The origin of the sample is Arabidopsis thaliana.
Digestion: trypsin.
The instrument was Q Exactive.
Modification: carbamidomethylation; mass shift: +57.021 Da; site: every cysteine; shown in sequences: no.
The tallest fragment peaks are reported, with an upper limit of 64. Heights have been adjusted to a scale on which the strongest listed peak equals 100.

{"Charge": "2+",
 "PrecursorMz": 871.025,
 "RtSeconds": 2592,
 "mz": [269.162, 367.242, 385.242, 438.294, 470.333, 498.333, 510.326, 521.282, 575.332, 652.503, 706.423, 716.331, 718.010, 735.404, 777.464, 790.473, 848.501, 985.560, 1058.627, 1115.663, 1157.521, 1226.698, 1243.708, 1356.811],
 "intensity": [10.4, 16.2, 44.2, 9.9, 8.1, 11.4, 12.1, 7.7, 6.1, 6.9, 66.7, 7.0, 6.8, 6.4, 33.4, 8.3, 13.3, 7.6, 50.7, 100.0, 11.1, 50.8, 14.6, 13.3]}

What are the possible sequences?
SLLALQGPLAAPVLQHL [0.99]

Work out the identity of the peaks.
{"269.162": "y(2)", "385.242": "b(4)", "470.333": "a(5)", "498.333": "b(5)", "575.332": "int. PVLQH", "706.423": "y(6)", "777.464": "y(7)", "848.501": "y(8)", "1058.627": "y(10)", "1115.663": "y(11)", "1226.698": "y(12)-NH3", "1243.708": "y(12)", "1356.811": "y(13)"}

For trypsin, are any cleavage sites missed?
No missed sites.

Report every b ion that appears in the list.
b4 and b5.